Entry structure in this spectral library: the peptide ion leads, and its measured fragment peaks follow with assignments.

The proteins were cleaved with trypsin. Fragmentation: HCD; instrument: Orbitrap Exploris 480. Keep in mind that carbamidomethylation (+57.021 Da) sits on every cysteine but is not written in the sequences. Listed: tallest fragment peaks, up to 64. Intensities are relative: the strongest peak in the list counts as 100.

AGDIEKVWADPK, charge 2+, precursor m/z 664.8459
101.071 2 a2
101.107 2 imm K
110.071 2
120.081 3
129.066 2 b2
129.102 19 y1-18
130.086 3 y1-17
136.076 5
147.113 11 y1
175.119 7
201.123 4
202.082 11
226.155 11 y2-18
240.134 4 EK-18 internal
244.095 10 b3
244.165 100 y2
258.144 3 EK internal
303.145 2
315.165 3
320.172 2
329.182 6 a4
357.173 3 b4
359.192 2 y3
362.173 2
373.134 2
430.230 2 y4
458.225 2 a5
486.218 6 b5
499.297 2
514.373 2
543.301 3 y9^2
545.285 2
564.346 4
588.298 2
600.364 5
601.320 2
614.315 5 b6
616.309 6 y5
629.327 2 y11^2
643.423 2
647.327 3
655.859 2
656.366 5
695.372 3 b7-18
713.383 19 b7
715.378 6 y6
725.396 2
729.355 5
771.517 3
842.438 3
843.469 7 y7
881.451 2 b8-18
881.952 4
886.537 6
887.554 2
899.459 6 b8
970.501 4 b9
972.515 8 y8
1014.600 7
1065.486 3
1067.510 2 b10-18
1085.527 38 b10
1127.679 2
1201.582 2
Match confidence: confident, 99%

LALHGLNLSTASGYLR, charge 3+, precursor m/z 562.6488
102.055 11
110.071 18 imm H
120.081 12
129.102 14
136.076 29 imm Y
143.118 13
147.113 12
157.133 50 a2
171.112 22
173.056 14
173.128 100
175.118 18 y1
185.128 23 b2
200.139 18
201.123 50
215.139 19
228.133 14
229.117 16
243.134 28
244.093 12
305.181 12
313.116 12
330.166 12
343.161 12
402.758 15
421.224 35
451.270 11 y3
508.288 23 y4
551.318 20
569.381 15
595.320 64 y5
596.314 26
613.291 31
628.322 16
640.412 15
650.982 12
659.819 15
664.407 29
666.357 39 y6
688.999 14
689.336 32
719.420 46 b7
726.378 30
760.373 31
761.364 13
767.406 40 y7
769.457 21
769.854 26
788.390 13
795.443 39
818.418 22
832.507 19 b8
841.446 12
854.435 18 y8
866.479 18
882.550 22
889.446 23
919.413 15
919.927 13
976.473 66
1075.537 25
1145.562 13
1146.574 16
1318.628 17
Match confidence: confident, 99%

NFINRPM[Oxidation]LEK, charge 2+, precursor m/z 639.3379
101.071 6
102.055 5 imm E
110.071 9
120.081 15 imm F
129.102 57 y1-18
130.086 15 y1-17
136.076 17
147.113 29 y1
175.119 8
201.123 6
203.102 12
217.097 6
231.097 12
234.123 58 a2
242.186 6
258.143 9 y2-18
262.118 32 b2
276.155 9 y2
278.113 9
375.201 12 b3
508.782 7 y8^2
514.780 6
523.787 6
524.780 14
540.294 5
550.317 7 y9-64^2
555.313 5
569.329 5 y5-64
582.316 11 y9^2
582.771 8
583.274 9
587.308 10
598.825 13
604.344 8
607.338 100 prec-64^2
622.314 6
629.822 7
630.322 11
630.823 22 prec-17^2
633.326 6 y5
645.347 9 b5
670.388 27
717.428 7
718.431 9
788.465 6
789.459 15
799.432 8
839.474 14 y7-64
870.449 7
889.435 7 b7
900.479 12
903.472 25 y7
905.398 8
914.469 5
917.525 8
952.559 16 y8-64
974.527 6
1001.526 13
1016.555 27 y8
1018.475 5
1036.440 23
1046.567 11
1067.564 11 b9-64
1131.558 16 b9
Match confidence: confident, 99%

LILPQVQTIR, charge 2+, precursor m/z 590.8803
101.071 4 imm Q
102.055 18
120.081 10
129.102 15
130.086 6
136.076 5
141.102 3
147.113 14
169.097 5
169.133 3
171.113 10
175.119 5 y1
183.076 4
185.165 24
186.088 3
186.123 8
187.144 6
199.108 11
199.180 63 a2
213.160 51
214.119 4
226.119 7
227.102 7
227.175 67 b2
228.134 4
233.131 6
247.107 9
275.102 8
281.222 5
293.112 4
297.119 3
326.244 28
328.150 4
340.259 6 b3
341.218 6
371.192 10
404.145 6
405.147 10
412.734 5 y7-17^2
421.248 59 y7^2
440.286 4
477.790 18 y8^2
517.310 5 y4
533.787 4
540.276 25
573.288 25
616.378 12 y5
619.316 3
623.341 8
629.325 6
644.323 4
722.409 11
741.377 67
744.436 11 y6
766.385 5
841.488 100 y7
853.448 16
854.459 24
954.573 29 y8
955.562 15
966.526 6
967.545 15
969.538 4
982.492 15
Match confidence: fairly confident, 90%